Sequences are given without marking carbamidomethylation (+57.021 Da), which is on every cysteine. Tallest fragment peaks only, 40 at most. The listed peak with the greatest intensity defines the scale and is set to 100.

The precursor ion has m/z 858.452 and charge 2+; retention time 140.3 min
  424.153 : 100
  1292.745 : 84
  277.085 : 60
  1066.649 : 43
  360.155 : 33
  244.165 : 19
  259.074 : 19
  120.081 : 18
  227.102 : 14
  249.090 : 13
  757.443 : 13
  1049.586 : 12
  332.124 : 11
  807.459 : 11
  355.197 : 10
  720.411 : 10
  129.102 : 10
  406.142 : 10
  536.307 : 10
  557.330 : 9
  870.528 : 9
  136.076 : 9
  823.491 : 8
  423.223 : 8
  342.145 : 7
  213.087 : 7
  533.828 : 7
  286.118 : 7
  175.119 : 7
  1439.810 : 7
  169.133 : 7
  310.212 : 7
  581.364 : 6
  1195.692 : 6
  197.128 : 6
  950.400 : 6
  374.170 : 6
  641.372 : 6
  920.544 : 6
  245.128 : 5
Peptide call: M(ox)EFPEPVISIAIEPK 0.99
Molecular formula: C79H126N16O24S | Explained intensity: 86% | Bond coverage: 8 of 14 | Precursor neutral mass: 1714.889 Da | Order taken from the database: M1-E2, P6-V7, S9-I10, A11-E13, P14-K15
Annotation: y2 (244.165), y5 (557.330), y7 (757.443), y8 (870.528), y10 (1066.649), y10^2 (533.828), y11 (1195.692), y12 (1292.745), y13 (1439.810), y13^2 (720.411), b2 (277.085), b3 (424.153), y1-H2O (129.102), y3-H2O (355.197), b2-CH4SO (213.087), b2-H2O (259.074), b3-CH4SO (360.155), b3-H2O (406.142), a2 (249.090), internal PV-CO (169.133), internal PV (197.128), internal PE (227.102), internal FP (245.128), internal PVI (310.212), internal EFP (374.170), internal PEPV (423.223), internal PEPVI (536.307), internal PVISIA (581.364), immonium F (120.081)

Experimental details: The sample: organism: microbial mat metagenome (Epsilon- and Gammaproteobacteria); material: filamentous microbial biofilm; setting: shallow-water marine gas vent, about 3 m depth; extract: total protein, Laemmli buffer and urea, in-gel trypsin digest; method: label-free nanoLC-MS/MS, C18, Q Exactive HF, data-dependent acquisition. Proteins were digested with trypsin.